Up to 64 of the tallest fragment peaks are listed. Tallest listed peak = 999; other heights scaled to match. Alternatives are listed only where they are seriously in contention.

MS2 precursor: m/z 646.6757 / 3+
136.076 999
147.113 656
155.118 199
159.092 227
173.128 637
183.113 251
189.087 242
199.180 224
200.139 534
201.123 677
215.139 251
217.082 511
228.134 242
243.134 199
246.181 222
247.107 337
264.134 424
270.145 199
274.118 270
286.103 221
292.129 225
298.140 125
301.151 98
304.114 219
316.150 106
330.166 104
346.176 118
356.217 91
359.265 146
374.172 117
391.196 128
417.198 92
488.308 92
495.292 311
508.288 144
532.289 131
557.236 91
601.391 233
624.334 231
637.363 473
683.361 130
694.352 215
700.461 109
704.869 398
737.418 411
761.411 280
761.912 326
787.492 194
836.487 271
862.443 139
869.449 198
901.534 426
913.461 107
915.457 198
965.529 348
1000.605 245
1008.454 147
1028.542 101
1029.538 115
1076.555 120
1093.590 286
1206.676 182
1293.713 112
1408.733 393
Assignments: 147.113 [y1], 495.292 [y4], 624.334 [y5], 737.418 [y6], 836.487 [y7], 965.529 [y8], 1093.590 [y9], 1206.676 [y10], 1293.713 [y11], 1408.733 [y12], 704.869 [y12++], 761.411 [y13++], 869.449 [y15++], 201.123 [b2], 417.198 [b4], 1076.555 [y9-NH3], 183.113 [b2-H2O], 270.145 [b3-H2O], 173.128 [a2], 189.087 [int SE-CO], 215.139 [int EL-CO], 217.082 [int SE], 243.134 [int EL], 286.103 [int SSE-H2O], 298.140 [int LN[+0.9840]S-H2O], 304.114 [int SSE], 316.150 [int LN[+0.9840]S], 330.166 [int SEL], 136.076 [Imm-Y], 761.912 [y13++ 13C]
Candidates:
- LSSELN[+0.9840]SLQEVLEGYKK, probability 98%
Formula: C85H140N20O31
Precursor error: +3.1 ppm
Bond coverage: 12 of 16

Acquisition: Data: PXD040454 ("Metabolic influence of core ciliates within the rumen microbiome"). Sample organism: Capra hircus. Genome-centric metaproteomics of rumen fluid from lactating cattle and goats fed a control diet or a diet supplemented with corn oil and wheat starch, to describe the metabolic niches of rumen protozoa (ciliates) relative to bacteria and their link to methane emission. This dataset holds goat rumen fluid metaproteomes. The sample: material: rumen fluid. The protease here was trypsin. Spectrometer: Q Exactive HF.